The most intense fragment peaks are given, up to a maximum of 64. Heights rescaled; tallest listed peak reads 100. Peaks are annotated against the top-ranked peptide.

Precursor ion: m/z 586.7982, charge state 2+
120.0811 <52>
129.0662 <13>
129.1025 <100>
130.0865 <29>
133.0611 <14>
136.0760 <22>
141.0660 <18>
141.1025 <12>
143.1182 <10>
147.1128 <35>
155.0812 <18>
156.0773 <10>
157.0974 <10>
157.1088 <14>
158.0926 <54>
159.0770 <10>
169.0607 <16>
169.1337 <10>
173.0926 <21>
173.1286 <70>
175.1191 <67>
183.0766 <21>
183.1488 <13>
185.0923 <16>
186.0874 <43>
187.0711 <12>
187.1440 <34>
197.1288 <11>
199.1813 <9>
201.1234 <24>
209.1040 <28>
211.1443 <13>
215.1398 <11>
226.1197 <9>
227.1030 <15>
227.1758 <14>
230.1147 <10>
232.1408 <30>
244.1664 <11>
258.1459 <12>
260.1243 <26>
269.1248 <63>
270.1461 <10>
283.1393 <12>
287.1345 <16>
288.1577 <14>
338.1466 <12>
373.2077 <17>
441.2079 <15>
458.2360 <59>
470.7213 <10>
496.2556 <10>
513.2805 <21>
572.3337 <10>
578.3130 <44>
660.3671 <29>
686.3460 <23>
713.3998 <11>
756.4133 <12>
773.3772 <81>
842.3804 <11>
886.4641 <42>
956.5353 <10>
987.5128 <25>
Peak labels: 157.1088 y1-H2O; 158.0926 a2; 169.0607 b2-NH3; 175.1191 y1; 186.0874 b2; 232.1408 y2; 269.1248 b3-H2O; 287.1345 b3; 373.2077 internal ATLS; 441.2079 y4-NH3; 458.2360 y4; 686.3460 y6; 773.3772 y7; 886.4641 y8; 987.5128 y9
Sequence: NATLSVEPEGR
Confidence: 99%
Calculated mass: 1171.5833 Da
Explained intensity: 37%
Bonds covered: 7 of 10
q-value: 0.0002
Neutral mass: 1171.582 Da
Peptide ends: one end was not made by the enzyme

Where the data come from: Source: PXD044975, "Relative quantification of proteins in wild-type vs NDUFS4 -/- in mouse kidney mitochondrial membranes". Species: Mus musculus. The study examines how loss of complex I subunit NDUFS4, in a mouse model of Leigh syndrome, affects complex I structure, assembly and function. This dataset gives label-free relative quantification of proteins in kidney mitochondrial membranes from wild-type and ndufs4 knockout littermates, with repeated injections of one sample per genotype. Kidney mitochondrial membranes (20 µg) digested with trypsin in 0.5% deoxycholate for 48 h; deoxycholate removed by ethyl acetate extraction; nano C18 reverse-phase LC, 84 min gradient; Q Exactive Plus, HCD top-10 DDA, label-free. Recorded for this sample: material: kidney mitochondrial membranes; genotype: Ndufs4 knockout (-/-); health: Leigh syndrome model; time: age 4-5 weeks. Digested with trypsin. How were the ions fragmented? By HCD.